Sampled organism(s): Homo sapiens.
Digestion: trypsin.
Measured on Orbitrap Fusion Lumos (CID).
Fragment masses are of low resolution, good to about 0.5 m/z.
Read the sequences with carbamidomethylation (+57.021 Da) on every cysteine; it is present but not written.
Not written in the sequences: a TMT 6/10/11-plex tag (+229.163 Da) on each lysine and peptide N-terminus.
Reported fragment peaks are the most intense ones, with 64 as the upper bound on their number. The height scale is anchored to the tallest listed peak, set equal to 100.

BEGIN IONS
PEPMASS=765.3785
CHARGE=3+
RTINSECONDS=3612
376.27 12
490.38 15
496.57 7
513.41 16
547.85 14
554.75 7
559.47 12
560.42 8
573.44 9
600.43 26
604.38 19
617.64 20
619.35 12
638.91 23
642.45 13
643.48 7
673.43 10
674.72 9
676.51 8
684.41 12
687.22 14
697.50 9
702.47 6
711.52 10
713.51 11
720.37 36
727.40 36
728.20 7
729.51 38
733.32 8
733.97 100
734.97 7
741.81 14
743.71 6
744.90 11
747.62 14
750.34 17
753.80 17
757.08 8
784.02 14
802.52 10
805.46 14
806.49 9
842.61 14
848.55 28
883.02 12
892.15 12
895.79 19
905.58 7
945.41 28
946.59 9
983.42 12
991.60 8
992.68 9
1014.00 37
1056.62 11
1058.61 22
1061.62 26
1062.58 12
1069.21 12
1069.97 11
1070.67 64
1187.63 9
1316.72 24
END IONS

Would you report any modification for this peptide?
No, none to report.

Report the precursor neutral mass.
2293.114 Da [(m/z − 1.00728) × 3].

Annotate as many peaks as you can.
y8++ 496.57 | b3 559.47 | y11++ 617.64 | y5 642.45 | b4 673.43 | y12++ 674.72 | b5 802.52 | y6 805.46 | y6 isotope 806.49 | b15++ 895.79 | b16++ 945.41 | y8 991.60

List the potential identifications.
MVVNEGSDGGQSVYHVHLH - 99%

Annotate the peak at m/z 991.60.
Identity of m/z 991.60: y8 - the last 8 residues (SVYHVHLH), charge 1+.

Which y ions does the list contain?
y5, y6, y8, y11 and y12.

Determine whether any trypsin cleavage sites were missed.
Count: 0.